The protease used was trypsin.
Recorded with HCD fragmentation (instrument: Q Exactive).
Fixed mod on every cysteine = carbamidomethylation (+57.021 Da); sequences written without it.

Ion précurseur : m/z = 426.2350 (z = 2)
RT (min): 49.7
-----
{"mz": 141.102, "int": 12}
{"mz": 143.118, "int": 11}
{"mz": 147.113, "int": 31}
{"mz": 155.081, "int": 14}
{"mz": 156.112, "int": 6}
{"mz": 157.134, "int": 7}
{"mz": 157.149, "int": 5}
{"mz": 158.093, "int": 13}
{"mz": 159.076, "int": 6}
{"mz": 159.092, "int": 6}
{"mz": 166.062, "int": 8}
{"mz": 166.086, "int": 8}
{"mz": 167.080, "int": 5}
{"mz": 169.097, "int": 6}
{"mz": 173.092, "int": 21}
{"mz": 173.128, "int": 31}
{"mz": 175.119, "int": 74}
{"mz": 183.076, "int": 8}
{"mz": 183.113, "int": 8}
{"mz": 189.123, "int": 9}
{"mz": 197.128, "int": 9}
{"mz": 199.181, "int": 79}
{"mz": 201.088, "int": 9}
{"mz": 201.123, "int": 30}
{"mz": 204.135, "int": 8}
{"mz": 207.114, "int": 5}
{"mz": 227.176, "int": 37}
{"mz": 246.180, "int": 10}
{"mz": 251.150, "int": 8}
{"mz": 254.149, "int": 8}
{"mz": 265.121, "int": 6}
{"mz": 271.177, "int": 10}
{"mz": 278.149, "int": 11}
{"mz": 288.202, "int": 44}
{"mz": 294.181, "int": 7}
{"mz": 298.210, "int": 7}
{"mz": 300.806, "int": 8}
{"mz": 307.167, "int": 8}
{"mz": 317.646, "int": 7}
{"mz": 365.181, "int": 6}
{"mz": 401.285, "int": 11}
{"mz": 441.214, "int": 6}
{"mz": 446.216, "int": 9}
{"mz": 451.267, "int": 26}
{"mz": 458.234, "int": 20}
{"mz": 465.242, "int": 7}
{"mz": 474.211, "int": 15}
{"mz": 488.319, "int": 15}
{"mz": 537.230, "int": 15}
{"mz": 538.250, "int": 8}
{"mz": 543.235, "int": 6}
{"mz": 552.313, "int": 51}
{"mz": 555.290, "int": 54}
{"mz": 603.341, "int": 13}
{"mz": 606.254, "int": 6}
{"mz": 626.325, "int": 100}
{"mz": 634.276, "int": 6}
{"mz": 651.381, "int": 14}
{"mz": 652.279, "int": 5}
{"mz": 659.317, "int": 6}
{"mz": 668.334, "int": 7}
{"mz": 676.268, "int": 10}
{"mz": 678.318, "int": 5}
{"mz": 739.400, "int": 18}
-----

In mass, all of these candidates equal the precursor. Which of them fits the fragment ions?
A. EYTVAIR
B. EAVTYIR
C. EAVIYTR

EAVTYIR, listed as B. Matched b and y ions stand at 2 for A, 6 for B and 4 for C.

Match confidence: secure, 98%
Fragment matches: 175.12 = y1; 552.31 = y4; 288.20 = y2; 451.27 = y3; 173.09 = a2; 651.38 = y5; 158.09 = y1-NH3; 271.18 = y2-NH3; 201.09 = b2; 183.08 = b2-H2O